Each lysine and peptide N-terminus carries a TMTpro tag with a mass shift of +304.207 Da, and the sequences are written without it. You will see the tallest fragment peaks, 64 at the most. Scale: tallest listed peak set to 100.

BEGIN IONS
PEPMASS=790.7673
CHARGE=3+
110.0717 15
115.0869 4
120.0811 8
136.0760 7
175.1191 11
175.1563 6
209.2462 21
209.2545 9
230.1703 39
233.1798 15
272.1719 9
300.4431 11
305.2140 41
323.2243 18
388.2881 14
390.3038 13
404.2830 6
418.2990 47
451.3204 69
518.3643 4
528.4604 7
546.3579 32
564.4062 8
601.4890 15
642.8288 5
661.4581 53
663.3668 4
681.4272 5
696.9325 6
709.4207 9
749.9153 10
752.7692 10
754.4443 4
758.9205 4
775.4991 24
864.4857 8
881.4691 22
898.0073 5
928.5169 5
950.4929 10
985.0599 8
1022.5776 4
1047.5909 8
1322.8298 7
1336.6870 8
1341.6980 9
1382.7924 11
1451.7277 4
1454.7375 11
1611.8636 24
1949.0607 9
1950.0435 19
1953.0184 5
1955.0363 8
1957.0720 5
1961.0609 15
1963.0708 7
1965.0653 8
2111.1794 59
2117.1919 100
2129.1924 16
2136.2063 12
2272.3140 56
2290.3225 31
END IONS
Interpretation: LQYGDS[Phospho]KDNPLK, near certain
Formula: C84[13C]21H172N19[15N]6O33P | Calculated mass: 2369.2814 Da | Precursor error: -0.5 ppm | Neutral mass: 2369.280 Da | Order not shown by the fragments: G4-D5, K7-D8
Peak identities:
136.0760: immonium Y
305.2140: cleaved tag
390.3038: a1
418.2990: b1
451.3204: y1
518.3643: a2
546.3579: b2
564.4062: y2
661.4581: y3
681.4272: a3
709.4207: b3
775.4991: y4
881.4691: b5
950.4929: b6-98
1322.8298: y6
1382.7924: b7-98
1611.8636: b9-98

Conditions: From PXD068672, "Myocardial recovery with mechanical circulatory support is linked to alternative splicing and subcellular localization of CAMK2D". The specimen is from Homo sapiens. Experimental condition: material: left ventricular myocardium. Digest: trypsin. What were the spectra measured on? Q Exactive HF-X. Fragments with a clear isotope pattern were recalculated as singly charged ions.